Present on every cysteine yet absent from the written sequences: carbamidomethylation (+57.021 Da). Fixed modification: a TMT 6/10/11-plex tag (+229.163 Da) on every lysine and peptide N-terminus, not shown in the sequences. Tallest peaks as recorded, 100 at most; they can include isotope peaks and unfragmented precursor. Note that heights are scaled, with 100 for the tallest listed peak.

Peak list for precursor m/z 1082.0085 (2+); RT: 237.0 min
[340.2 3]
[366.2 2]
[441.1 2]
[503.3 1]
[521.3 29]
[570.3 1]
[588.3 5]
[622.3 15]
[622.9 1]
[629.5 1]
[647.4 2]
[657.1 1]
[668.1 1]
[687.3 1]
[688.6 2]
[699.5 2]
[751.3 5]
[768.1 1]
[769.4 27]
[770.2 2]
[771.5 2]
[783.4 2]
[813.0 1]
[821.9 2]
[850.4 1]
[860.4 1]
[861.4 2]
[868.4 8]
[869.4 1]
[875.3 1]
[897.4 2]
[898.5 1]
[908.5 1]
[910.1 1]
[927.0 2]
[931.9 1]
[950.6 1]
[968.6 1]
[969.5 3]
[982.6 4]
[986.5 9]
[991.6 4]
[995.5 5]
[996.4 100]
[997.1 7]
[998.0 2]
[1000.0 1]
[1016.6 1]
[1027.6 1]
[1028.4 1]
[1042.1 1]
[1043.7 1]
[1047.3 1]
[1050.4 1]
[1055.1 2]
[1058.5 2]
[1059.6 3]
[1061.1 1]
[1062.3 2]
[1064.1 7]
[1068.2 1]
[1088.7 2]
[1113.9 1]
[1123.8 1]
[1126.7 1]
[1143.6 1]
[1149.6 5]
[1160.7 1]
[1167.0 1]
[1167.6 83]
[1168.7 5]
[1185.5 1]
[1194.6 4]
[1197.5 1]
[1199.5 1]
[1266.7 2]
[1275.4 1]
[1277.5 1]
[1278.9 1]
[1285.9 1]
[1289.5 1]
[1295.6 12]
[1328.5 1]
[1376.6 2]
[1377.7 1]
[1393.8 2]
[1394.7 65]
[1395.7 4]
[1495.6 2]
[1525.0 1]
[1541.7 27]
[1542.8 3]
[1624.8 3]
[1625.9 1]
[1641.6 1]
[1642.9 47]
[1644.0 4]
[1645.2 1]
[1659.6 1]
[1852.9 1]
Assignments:
  521.3 y4
  622.3 y5
  751.3 y6-18
  769.4 y6
  770.2 y6 isotope
  868.4 y7
  897.4 b5
  898.5 b5 isotope
  969.5 y8
  996.4 b6
  1149.6 y10-18
  1167.6 y10
  1168.7 y10 isotope
  1194.6 b8
  1295.6 b9
  1376.6 b10-18
  1394.7 b10
  1395.7 b10 isotope
  1541.7 b11
  1542.8 b11 isotope
  1624.8 b12-18
  1625.9 b12-18 isotope
  1642.9 b12
  1644.0 b12 isotope
Best hit: CDYDNVPTTVFTPLEY
Estimated confidence: 99%
Monoisotopic mass: 2162.0081 Da
Share of listed intensity explained: 78%
Backbone bonds with an ion: 7 of 15
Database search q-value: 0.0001
Protein's organism: Rattus norvegicus
Observed mass: 2162.002 Da
Cleavage: one end was not made by the enzyme
Stretches of unproven order: C1-N5, P7-T8, P13-Y16

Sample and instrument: The sample was obtained from Rattus norvegicus. Conditions of this sample: strain: Han Wistar (RjHan:WI); time: 12 weeks on diet; diet: CDAA and CSAA animals mixed in one TMT plex. Protein digestion was performed with trypsin. Instrument used: Orbitrap Fusion Lumos. Fragmentation used: CID. Fragment m/z values are accurate only to about 0.5.